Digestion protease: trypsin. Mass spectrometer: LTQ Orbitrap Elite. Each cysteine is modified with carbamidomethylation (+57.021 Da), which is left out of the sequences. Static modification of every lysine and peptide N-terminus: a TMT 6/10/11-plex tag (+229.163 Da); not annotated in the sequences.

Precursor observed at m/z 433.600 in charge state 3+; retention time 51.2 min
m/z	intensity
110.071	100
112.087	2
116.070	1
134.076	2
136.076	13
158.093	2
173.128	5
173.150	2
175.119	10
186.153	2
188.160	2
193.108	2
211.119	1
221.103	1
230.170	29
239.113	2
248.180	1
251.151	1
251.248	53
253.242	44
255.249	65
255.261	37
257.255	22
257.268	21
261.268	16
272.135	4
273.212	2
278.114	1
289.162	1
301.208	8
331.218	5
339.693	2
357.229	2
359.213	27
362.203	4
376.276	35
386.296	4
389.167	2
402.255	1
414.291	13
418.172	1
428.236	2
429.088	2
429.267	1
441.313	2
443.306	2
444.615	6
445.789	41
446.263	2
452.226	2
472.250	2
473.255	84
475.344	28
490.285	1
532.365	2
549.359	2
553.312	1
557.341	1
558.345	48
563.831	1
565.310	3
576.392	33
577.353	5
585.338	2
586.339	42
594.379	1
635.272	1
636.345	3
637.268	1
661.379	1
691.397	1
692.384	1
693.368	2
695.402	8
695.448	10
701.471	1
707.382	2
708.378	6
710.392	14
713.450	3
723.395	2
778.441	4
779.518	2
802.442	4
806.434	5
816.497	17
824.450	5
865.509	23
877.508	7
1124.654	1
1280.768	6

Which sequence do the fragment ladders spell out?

The neutral mass is 1297.778 Da for the 3+ precursor at m/z 433.600.

y-ion ladder, read starting at the C-terminus, from H2O plus a proton (19.018):
y1 376.276: +357.258 = K(+229.16)
y2 475.344: +99.068 = V
y3 576.392: +101.048 = T
y4 713.450: +137.058 = H
The whole peptide (MH+) lies 585.34 above the last y ion, matching a stretch that the mass alone does not identify

b series, read from the N-terminus, beginning at a proton (1.007):
b1 359.213: +358.206 = E with the terminal +229.16
b2 473.255: +114.042 = N
b3 586.339: +113.084 = L/I
b4 723.395: +137.056 = H
b5 824.450: +101.055 = T
Step from the last b ion to MH+ less water: 456.32 = a gap consistent with K(+229.16) + V

ENLHTVK, calculated mass 1297.776 Da, is the peptide that was matched. Note that the steps do not separate L from I.

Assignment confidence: 99%
Annotated peaks: 110.071 (imm(H)), 473.255 (b2), 558.345 (a3), 586.339 (b3), 376.276 (y1), 576.392 (y3), 230.170 (cleaved tag), 475.344 (y2), 359.213 (b1), 695.402 (a4), 806.434 (b5-H2O), 824.450 (b5), 331.218 (a1), 362.203 (b4++), 713.450 (y4), 357.229 (y4++), 723.395 (b4), 239.113 (internal-HT), 221.103 (internal-HT-H2O), 211.119 (internal-HT-CO), 251.151 (internal-LH)